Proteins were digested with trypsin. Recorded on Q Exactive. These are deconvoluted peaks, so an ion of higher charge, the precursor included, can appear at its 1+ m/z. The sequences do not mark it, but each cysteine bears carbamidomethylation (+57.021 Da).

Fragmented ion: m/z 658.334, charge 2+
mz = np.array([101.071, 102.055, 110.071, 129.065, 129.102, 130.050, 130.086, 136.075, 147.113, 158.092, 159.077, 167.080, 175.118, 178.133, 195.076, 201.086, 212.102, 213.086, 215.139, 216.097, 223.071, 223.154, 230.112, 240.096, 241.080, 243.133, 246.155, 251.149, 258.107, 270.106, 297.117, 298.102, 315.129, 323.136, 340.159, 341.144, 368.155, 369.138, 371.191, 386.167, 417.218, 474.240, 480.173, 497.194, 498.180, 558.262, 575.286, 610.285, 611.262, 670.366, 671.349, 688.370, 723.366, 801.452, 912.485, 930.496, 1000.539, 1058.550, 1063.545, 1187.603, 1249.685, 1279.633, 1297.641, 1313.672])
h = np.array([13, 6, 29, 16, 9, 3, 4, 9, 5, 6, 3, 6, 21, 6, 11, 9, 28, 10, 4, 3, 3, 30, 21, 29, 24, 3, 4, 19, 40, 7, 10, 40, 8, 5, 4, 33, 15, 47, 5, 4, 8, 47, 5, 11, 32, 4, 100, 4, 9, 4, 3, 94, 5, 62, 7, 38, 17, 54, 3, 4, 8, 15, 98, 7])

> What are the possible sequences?
QEGAELLTGGNAR [almost certain]

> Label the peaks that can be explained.
mz,ion
101.071,a1
102.055,Imm-E
129.065,internal GA
158.092,y1-NH3
159.077,internal TG
175.118,y1
201.086,internal AE
215.139,internal LT
216.097,internal TGG
230.112,a2
240.096,b2-H2O
241.080,b2-NH3
243.133,internal EL
246.155,y2
258.107,b2
297.117,b3-H2O
298.102,b3-NH3
315.129,b3
368.155,b4-H2O
369.138,b4-NH3
371.191,internal GAEL
386.167,b4
417.218,y4
474.240,y5
497.194,b5-H2O
498.180,b5-NH3
558.262,y6-NH3
575.286,y6
610.285,b6-H2O
611.262,b6-NH3
670.366,y7-H2O
671.349,y7-NH3
688.370,y7
723.366,b7-H2O
801.452,y8
912.485,y9-H2O
930.496,y9
1058.550,y11
1187.603,y12

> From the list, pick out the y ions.
y1, y2, y4, y5, y6, y7, y8, y9, y11 and y12.

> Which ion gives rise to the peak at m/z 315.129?
m/z: 315.129 | Ion: b3 | Description: the first 3 residues (QEG), charge 1+

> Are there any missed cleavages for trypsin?
There are none.